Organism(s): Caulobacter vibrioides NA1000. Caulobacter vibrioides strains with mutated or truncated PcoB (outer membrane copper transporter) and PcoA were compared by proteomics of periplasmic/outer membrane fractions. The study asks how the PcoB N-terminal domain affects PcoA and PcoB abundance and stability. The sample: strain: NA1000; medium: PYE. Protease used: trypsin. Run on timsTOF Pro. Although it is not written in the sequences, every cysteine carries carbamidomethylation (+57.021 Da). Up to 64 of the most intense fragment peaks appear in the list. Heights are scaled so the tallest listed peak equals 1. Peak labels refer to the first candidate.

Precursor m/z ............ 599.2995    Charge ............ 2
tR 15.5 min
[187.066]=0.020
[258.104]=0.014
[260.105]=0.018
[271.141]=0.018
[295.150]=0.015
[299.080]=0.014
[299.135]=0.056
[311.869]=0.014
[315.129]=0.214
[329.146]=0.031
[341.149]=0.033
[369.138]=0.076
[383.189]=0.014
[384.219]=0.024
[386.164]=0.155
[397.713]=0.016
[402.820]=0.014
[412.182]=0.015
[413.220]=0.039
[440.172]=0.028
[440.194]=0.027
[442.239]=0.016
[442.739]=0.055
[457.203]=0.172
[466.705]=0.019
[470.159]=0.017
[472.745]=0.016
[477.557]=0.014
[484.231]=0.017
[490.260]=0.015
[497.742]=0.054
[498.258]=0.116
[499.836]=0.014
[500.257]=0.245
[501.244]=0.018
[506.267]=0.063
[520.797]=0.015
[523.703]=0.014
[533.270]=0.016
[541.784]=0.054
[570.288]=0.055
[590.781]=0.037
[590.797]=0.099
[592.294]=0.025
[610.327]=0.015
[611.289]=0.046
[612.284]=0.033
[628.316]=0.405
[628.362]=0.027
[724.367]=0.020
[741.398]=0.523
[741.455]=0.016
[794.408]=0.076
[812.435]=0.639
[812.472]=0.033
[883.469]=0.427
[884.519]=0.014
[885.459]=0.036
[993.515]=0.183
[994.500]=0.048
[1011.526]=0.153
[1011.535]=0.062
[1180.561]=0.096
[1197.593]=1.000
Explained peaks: 413.220 [y3], 500.257 [y4], 628.316 [y5], 741.398 [y6], 812.435 [y7], 883.469 [y8], 442.239 [y8++], 1011.535 [y9], 506.267 [y9++], 541.784 [y10++], 315.129 [b3], 386.164 [b4], 457.203 [b5], 570.288 [b6], 295.150 [y2-NH3], 611.289 [y5-NH3], 724.367 [y6-NH3], 397.713 [y7-H2O++], 993.515 [y9-H2O], 994.500 [y9-NH3], 533.270 [y10-NH3++], 369.138 [b4-NH3], 440.172 [b5-NH3], 590.797 [prec-NH3++], 1197.593 [prec], 271.141 [AQA internal]
Plausible peptides:
1. DAQAALQSTHR (0.99)
Molecular formula: C48H80N18O18 | Monoisotopic mass: 1196.5898 Da | Error: -4.5 ppm | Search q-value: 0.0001 | Species: Caulobacter vibrioides | Precursor neutral mass: 1196.584 Da | Residues the ladder does not order: T9-R11